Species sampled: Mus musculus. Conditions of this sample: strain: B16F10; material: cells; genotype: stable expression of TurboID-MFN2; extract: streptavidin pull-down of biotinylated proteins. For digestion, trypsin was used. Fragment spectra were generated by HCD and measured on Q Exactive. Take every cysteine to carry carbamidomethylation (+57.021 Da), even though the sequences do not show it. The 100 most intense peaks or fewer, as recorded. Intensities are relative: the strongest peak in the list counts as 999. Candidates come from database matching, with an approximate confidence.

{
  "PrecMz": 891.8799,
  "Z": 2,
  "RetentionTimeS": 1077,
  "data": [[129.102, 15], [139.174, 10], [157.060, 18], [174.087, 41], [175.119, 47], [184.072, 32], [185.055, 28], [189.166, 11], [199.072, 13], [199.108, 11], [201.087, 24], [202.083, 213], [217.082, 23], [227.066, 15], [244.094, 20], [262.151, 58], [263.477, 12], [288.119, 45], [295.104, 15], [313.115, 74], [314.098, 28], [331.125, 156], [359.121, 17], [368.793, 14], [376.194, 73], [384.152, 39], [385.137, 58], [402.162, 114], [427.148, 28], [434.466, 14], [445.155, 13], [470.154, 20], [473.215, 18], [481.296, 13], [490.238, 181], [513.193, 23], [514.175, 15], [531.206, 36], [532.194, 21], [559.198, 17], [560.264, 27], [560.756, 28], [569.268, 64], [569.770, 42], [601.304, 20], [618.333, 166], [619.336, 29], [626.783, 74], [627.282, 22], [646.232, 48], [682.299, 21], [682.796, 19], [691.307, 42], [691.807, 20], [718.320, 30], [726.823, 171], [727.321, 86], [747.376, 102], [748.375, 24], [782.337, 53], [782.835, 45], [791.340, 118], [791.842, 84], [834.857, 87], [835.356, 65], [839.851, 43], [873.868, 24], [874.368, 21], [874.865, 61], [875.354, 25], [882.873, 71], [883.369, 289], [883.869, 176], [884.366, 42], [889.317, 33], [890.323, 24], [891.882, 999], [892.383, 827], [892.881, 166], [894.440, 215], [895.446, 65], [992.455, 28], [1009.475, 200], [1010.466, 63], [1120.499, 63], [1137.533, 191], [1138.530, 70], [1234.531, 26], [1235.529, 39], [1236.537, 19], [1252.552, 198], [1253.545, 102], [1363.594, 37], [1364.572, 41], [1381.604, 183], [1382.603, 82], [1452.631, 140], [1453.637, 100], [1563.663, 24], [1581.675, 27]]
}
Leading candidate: NSEAEDQDFEKNNSR [near certain]
Mods: none
Chemical formula: C70H107N23O32
Mass error: -0.0 ppm
Intensity explained: 94%
Bond coverage: 14 of 14
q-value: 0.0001
Protein's organism: Mus musculus
Precursor neutral mass: 1781.745 Da
Fragment ions: 174.09: a2, 175.12: y1, 184.07: b2-H2O, 185.06: b2-NH3, 199.07: internal SE-H2O, 201.09: internal EA, 202.08: b2, 217.08: internal SE, 244.09: internal DQ, 262.15: y2, 288.12: internal SEA, 313.12: b3-H2O, 314.10: b3-NH3, 331.13: b3, 359.12: internal DQD, 376.19: y3, 384.15: b4-H2O, 385.14: b4-NH3, 402.16: b4, 445.16: internal EAED, 473.22: y4-NH3, 490.24: y4, 513.19: b5-H2O, 514.18: b5-NH3, 531.21: b5, 560.26: y9-H2O^2+, 560.76: y9-NH3^2+, 569.27: y9^2+, 569.77: y9^2+ M+1, 601.30: y5-NH3, 618.33: y5, 619.34: y5 M+1, 626.78: y10^2+, 627.28: y10^2+ M+1, 646.23: b6, 682.30: y11-H2O^2+, 682.80: y11-H2O^2+ M+1, 691.31: y11^2+, 691.81: y11^2+ M+1, 726.82: y12^2+, 727.32: y12^2+ M+1, 747.38: y6, 748.38: y6 M+1, 782.34: y13-H2O^2+, 782.84: y13-H2O^2+ M+1, 791.34: y13^2+, 791.84: y13^2+ M+1, 834.86: y14^2+, 835.36: y14^2+ M+1, 882.87: precursor-H2O^2+, 883.37: precursor-NH3^2+, 883.87: precursor-NH3^2+ M+1, 884.37: precursor-NH3^2+ M+2, 889.32: b8, 890.32: b8 M+1, 891.88: precursor^2+, 892.38: precursor^2+ M+1, 892.88: precursor^2+ M+2, 894.44: y7, 895.45: y7 M+1, 992.46: y8-NH3, 1009.48: y8, 1120.50: y9-NH3, 1137.53: y9, 1138.53: y9 M+1, 1234.53: y10-H2O, 1235.53: y10-NH3, 1236.54: y10-NH3 M+1, 1252.55: y10, 1253.55: y10 M+1, 1363.59: y11-H2O, 1364.57: y11-NH3, 1381.60: y11, 1382.60: y11 M+1, 1452.63: y12, 1453.64: y12 M+1, 1563.66: y13-H2O, 1581.68: y13